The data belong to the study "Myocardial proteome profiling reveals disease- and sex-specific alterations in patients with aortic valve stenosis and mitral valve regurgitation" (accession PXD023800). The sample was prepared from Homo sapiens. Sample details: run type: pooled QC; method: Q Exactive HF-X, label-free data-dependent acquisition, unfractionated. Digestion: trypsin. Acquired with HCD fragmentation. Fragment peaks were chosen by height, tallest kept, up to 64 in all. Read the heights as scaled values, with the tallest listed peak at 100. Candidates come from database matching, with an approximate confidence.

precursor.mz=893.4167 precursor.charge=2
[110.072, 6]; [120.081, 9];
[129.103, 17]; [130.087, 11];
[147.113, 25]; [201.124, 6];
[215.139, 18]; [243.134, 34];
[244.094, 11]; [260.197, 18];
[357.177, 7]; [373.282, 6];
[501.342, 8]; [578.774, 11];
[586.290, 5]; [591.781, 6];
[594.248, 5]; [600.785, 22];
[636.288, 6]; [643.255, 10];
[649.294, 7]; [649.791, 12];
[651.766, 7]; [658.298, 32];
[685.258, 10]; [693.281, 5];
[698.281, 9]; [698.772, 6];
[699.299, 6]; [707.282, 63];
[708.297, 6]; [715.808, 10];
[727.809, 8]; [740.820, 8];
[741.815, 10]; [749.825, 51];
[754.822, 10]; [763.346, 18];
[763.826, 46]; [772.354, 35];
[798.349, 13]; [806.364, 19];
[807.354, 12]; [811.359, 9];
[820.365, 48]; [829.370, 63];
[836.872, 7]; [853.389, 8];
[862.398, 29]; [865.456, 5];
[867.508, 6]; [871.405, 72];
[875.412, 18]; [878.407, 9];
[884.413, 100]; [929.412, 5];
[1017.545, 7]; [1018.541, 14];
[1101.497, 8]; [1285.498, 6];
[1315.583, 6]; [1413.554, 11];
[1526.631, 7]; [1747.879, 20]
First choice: none found